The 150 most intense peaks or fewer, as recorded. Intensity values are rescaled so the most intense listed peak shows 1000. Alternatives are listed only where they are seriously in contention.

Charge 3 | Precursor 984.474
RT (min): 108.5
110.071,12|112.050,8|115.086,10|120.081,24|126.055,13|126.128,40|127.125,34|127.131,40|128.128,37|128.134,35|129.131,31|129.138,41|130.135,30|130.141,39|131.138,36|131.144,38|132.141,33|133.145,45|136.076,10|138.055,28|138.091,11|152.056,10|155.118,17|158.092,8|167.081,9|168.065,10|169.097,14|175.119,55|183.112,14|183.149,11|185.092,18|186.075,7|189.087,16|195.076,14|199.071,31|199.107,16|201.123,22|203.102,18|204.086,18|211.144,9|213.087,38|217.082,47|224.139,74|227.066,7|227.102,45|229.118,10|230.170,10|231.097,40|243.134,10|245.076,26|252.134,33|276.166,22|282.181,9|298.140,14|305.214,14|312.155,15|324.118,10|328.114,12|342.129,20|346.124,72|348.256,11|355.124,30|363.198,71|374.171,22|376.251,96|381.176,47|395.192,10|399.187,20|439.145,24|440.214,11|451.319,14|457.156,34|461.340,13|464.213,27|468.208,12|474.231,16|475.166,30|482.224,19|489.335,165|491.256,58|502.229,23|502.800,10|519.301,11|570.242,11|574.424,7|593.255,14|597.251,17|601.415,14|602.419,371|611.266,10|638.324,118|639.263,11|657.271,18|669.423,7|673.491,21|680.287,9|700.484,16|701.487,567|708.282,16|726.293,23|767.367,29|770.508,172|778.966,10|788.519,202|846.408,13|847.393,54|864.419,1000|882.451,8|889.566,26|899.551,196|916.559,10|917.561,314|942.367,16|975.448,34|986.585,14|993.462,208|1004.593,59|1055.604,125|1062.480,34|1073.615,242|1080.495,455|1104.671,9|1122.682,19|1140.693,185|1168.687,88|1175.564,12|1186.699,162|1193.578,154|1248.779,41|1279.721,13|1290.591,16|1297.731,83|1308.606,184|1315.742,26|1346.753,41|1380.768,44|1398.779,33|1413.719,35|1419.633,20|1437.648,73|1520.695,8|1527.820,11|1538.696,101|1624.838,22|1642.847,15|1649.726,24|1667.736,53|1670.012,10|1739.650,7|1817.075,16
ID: [+304.2071]-AILVSESS[+79.9663]IETEDLSEPEFQSTR (0.95)
Modifications: a TMTpro tag on the N-terminus and phosphorylation on S8 | Intensity explained: 80% | Protein's organism: Rattus norvegicus | Observed mass: 2950.400 Da | Order not fixed by the main ion series: S8-I9
Peak labels:
120.081,imm F
126.128,reporter ion
127.125,reporter ion
127.131,reporter ion
128.128,reporter ion
128.134,reporter ion
129.131,reporter ion
129.138,reporter ion
130.135,reporter ion
130.141,reporter ion
131.138,reporter ion
131.144,reporter ion
132.141,reporter ion
133.145,reporter ion
158.092,y1-NH3
175.119,y1
183.112,internal LS-H2O
189.087,internal ST
199.071,internal SE-H2O
199.107,internal EP-CO
201.123,internal LS
203.102,internal ET-CO
213.087,internal ET-H2O
217.082,internal SE
227.066,internal ED-H2O
227.102,internal EP
229.118,internal DL
231.097,internal ET
243.134,internal IE
245.076,internal ED
276.166,y2
305.214,whole tag
328.114,internal TED-H2O
346.124,internal TED
348.256,a1
363.198,y3
374.171,internal PEF
376.251,b1
461.340,a2
464.213,internal FQST
474.231,y4-NH3
475.166,internal ETED
489.335,b2
491.256,y4
502.229,internal PEFQ
574.424,a3
602.419,b3
638.324,y5
673.491,a4
701.487,b4
767.367,y6
770.508,b5-H2O
788.519,b5
846.408,y7-H2O
847.393,y7-NH3
864.419,y7
889.566,a6
899.551,b6-H2O
917.561,b6
975.448,y8-H2O
986.585,b7-H2O
993.462,y8
1004.593,b7
1062.480,y9-H2O
1073.615,b8-H3PO4
1080.495,y9
1175.564,y10-H2O
1186.699,b9-H3PO4
1193.578,y10
1290.591,y11-H2O
1308.606,y11
1315.742,b10-H3PO4
1413.719,b10
1419.633,y12-H2O
1437.648,y12
1520.695,y13-H2O
1538.696,y13
1649.726,y14-H2O
1667.736,y14

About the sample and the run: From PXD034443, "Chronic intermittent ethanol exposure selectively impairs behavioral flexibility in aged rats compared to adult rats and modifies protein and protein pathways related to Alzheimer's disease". Derived from Rattus norvegicus. Sample details: material: hippocampus; time: young adult (8 weeks old at start); extract: phosphopeptide enrichment; tmt mix: ethanol gavage and water gavage rats; fraction: 10. Proteolysis was carried out with trypsin. Instrument of acquisition: Q Exactive HF.